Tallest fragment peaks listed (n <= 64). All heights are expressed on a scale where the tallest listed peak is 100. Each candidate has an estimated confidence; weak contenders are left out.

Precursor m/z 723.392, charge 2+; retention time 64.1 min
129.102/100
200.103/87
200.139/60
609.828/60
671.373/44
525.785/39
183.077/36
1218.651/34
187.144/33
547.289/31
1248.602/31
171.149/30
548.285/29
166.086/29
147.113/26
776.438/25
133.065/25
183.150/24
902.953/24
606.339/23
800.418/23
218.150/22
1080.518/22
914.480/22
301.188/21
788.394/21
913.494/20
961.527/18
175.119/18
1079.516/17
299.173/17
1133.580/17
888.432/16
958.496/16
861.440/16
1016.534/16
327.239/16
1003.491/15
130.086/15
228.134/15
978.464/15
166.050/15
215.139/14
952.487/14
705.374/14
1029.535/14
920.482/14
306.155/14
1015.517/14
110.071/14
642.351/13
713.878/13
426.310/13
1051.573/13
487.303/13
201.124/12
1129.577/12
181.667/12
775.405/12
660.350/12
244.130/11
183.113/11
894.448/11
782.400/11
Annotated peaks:
110.071 Imm-H
129.102 y1-H2O
130.086 y1-NH3
147.113 y1
200.139 a2
201.124 y2-NH3
218.150 y2
228.134 b2
306.155 internal-PAH
525.785 y9++
548.285 internal-PAHLE
609.828 y11++
671.373 y6
775.405 b7
782.400 y7-H2O
800.418 y7
913.494 y8
1218.651 y11
Best hit: NIPAHLEPQDLAK
Estimated confidence: 99%
PTMs: none; Explained intensity: 38%; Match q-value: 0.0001; From protein: ATPase BagA (bagA, P9WKX5)
Likely also present: VVDGDGQAVGGAFVR (2+, m/z 723.87): y1 175.119, y6 606.339, y8 776.438, y10 961.527, y13 1248.602

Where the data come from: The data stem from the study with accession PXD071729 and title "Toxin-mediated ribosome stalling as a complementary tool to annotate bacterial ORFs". The material is from Mycobacterium tuberculosis H37Rv. Proteins were cut into peptides with trypsin. Measurements were performed with Orbitrap Eclipse as the instrument.